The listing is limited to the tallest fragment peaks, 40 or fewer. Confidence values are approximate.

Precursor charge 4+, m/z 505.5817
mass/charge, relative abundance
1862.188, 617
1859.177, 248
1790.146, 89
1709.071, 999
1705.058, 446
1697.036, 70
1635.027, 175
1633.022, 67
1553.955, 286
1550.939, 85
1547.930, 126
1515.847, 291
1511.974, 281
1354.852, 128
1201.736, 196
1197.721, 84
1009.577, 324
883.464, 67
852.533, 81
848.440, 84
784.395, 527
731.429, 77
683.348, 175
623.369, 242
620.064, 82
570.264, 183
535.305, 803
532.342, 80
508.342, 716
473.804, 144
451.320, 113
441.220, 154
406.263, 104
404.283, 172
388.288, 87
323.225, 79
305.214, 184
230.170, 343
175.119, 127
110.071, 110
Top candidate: (+304.21)-VQK(+304.21)K(+304.21)DGK(+304.21)
Match confidence: almost certain, 99%
PTMs: a TMTpro tag on the N-terminus, a TMTpro tag on K3, a TMTpro tag on K4 and a TMTpro tag on K7 | Error: -0.9 ppm | Observed mass: 2018.298 Da | Stretches of unproven order: none
Identified fragments:
m/z 305.214: cleaved tag
m/z 404.283: b1
m/z 451.320: y1
m/z 508.342: y2
m/z 532.342: b2
m/z 623.369: y3
m/z 1511.974: b5

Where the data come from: Sample organism: Mus musculus. Recorded for this sample: strain: C57BL/6J; genotype: wild type; mixed in run: ages 6, 15, 24 and 30 months. Proteins were proteolysed with trypsin. Tandem mass spectra were obtained on Orbitrap Fusion Lumos.